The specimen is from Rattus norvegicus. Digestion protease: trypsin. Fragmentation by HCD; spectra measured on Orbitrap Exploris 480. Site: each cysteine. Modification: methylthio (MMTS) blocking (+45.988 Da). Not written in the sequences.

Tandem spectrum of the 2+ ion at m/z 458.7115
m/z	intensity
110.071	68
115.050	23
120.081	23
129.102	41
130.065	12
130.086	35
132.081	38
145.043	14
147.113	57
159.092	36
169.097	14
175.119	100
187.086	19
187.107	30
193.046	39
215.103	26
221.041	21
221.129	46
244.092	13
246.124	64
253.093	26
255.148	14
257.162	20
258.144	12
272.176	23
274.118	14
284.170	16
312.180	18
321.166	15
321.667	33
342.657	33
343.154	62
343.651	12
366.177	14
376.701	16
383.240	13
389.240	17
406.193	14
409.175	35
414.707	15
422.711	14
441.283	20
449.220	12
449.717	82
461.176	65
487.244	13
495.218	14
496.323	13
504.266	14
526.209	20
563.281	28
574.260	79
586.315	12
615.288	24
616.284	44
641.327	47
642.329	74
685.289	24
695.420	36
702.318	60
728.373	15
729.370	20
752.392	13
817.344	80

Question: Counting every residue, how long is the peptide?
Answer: Number of residues: 7.

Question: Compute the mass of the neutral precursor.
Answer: Neutral mass: 915.408 Da; formula: (m/z − 1.00728) × 2.

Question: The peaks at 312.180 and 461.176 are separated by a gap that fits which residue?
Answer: Gap: 148.996 | Match: cysteine (C) with methylthio (MMTS) blocking | Residue mass: 148.997

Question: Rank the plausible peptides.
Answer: VDQICHR
Conf.: 0.99
Could also be: none

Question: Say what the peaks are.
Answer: 175.12 y1 | 312.18 y2 | 461.18 y3 | 574.26 y4 | 702.32 y5 | 817.34 y6 | 409.18 y6 2+ | 215.10 b2 | 685.29 y5-NH3 | 187.11 a2 | 110.07 H immonium
Probably co-isolated: SWHDIEK/2 at m/z 457.73, with 147.11 y1 | 274.12 b2 | 389.24 y3 | 504.27 y4 | 526.21 b4 | 641.33 y5